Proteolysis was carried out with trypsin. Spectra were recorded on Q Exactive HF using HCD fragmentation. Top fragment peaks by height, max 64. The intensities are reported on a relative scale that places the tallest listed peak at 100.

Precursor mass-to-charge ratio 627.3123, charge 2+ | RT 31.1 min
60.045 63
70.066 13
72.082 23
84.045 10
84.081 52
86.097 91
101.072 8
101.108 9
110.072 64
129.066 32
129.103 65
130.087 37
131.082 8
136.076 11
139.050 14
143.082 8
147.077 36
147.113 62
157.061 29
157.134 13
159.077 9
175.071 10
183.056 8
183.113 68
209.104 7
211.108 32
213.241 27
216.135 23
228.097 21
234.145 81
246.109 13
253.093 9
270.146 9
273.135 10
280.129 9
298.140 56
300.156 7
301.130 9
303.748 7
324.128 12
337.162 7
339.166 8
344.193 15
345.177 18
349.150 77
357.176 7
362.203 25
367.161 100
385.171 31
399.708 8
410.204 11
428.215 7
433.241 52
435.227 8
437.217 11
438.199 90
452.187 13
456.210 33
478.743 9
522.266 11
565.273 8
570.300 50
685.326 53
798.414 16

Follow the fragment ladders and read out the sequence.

The precursor m/z of 627.3123 at charge 2+ translates to a neutral mass of 1252.610 Da.

y series, read from the C-terminus, beginning at water plus a proton (19.018):
y1 147.113: +128.095 = K
y2 234.145: +87.032 = S
y3 362.203: +128.058 = Q
y4 433.241: +71.038 = A
y5 570.300: +137.059 = H
y6 685.326: +115.026 = D
y7 798.414: +113.088 = L/I
Subtracting the last y ion from MH+: 455.20 = a gap, not read here

Start at 1.007 (a proton) and follow the b series from the N-terminus:
b 211.108: +210.101 = a gap, not read here
b 298.140: +87.032 = S
b 385.171: +87.031 = S
b 456.210: +71.039 = A

These steps get as far as <gap 210.101>SSALDHAQSK, leaving the gaps open. Leu and Ile weigh the same, so both are written L.

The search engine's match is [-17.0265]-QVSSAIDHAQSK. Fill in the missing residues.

- [-17.0265]-QV: calculated 210.100, observed 210.101
Its calculated mass is 1252.605 Da, and the precursor gives 1252.610.

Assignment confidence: 0.99
Peak assignments:
147.113	y1
234.145	y2
362.203	y3
433.241	y4
570.300	y5
685.326	y6
798.414	y7
399.708	y7^2
435.227	y8^2
478.743	y9^2
522.266	y10^2
211.108	b2
298.140	b3
385.171	b4
456.210	b5
129.103	y1-18
130.087	y1-17
216.135	y2-18
344.193	y3-18
345.177	y3-17
280.129	b3-18
367.161	b4-18
438.199	b5-18
84.045	a1
183.113	a2
270.146	a3
357.176	a4
428.215	a5
131.082	internal SA-28
147.077	internal SS-28
157.061	internal SS-18
159.077	internal SA
175.071	internal SS
209.104	internal HA
228.097	internal SSA-18
246.109	internal SSA
253.093	internal DH
300.156	internal AID
324.128	internal DHA
337.162	internal HAQ
437.217	internal AIDH
452.187	internal DHAQ
60.045	imm(S)
72.082	imm(V)
84.081	imm(K-17)
86.097	imm(L/I)
101.072	imm(Q)
101.108	imm(K)
110.072	imm(H)